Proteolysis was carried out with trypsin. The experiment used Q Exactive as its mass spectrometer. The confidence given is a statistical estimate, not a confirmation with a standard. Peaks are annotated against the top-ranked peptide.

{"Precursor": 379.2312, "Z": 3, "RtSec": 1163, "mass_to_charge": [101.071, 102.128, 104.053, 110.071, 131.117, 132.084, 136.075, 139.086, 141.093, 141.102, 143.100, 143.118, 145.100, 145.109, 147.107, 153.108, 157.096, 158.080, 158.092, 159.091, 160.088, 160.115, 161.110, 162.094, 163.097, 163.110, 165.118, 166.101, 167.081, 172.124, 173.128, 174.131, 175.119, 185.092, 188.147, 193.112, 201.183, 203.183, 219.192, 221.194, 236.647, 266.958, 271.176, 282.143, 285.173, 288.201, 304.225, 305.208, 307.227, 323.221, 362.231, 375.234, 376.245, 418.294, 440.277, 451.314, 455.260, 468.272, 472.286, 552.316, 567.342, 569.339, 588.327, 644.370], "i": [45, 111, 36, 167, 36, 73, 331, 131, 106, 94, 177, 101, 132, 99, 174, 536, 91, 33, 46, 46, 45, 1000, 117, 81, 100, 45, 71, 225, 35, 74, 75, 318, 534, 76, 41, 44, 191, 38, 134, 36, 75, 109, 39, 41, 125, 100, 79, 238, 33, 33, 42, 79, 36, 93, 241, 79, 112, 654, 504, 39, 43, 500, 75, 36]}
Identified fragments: {"175.119": "y_1", "288.201": "y_2", "375.234": "y_3", "472.286": "y_4", "236.647": "y_4^2+", "569.339": "y_5", "285.173": "y_5^2+", "468.272": "b_1", "567.342": "b_2", "158.092": "y_1-17", "271.176": "y_2-17", "455.260": "y_4-17", "552.316": "y_5-17", "440.277": "a_1", "282.143": "int. PPS", "136.075": "Imm-Y"}
Interpretation: [+304.2054]-YVPPSLR
Estimated probability: 95%
Competing matches: n/a
Mods: an iTRAQ 8-plex tag on the N-terminus
Monoisotopic mass: 1134.6704 Da
Error: +1.2 ppm
Matched intensity: 37%
Bonds covered: 6 of 6
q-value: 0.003
Source protein: Eukaryotic translation initiation factor 3 subunit G (EIF3G, A0A4Y6I1Z4)
Location: 186-192
Taxon: Ctenopharyngodon idella
Measured neutral mass: 1134.672 Da
Order taken from the database: none